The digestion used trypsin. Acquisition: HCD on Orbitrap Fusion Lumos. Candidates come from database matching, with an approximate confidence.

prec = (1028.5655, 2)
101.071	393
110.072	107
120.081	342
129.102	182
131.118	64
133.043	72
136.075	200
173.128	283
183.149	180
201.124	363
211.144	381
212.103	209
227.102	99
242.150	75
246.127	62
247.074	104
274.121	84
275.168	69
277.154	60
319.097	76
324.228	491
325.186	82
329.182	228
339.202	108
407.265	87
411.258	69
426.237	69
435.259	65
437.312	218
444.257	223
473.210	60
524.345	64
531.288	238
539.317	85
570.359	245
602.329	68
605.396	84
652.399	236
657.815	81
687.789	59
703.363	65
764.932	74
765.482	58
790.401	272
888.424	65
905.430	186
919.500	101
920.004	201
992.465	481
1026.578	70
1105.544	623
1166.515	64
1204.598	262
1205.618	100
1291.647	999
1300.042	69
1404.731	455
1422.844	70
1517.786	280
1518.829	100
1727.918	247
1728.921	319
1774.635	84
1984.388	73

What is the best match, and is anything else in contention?
SLQPLLISVLSDSTASPTAR
Match confidence: near certain, 99%

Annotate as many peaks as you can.
imm Q (101.071) | a2 (173.128) | int. PL-CO (183.149) | b2 (201.124) | int. PL (211.144) | int. LQ (242.150) | int. PLL (324.228) | b3 (329.182) | int. LQP (339.202) | b4 (426.237) | int. PLLI (437.312) | y4 (444.257) | int. PLLIS (524.345) | y5 (531.288) | b5 (539.317) | y6 (602.329) | b6 (652.399) | y7 (703.363) | b7 (765.482) | y8 (790.401) | y9 (905.430) | y18-H2O++ (919.500) | y18-NH3++ (920.004) | y10 (992.465) | y11 (1105.544) | y12 (1204.598) | y13 (1291.647) | y14 (1404.731)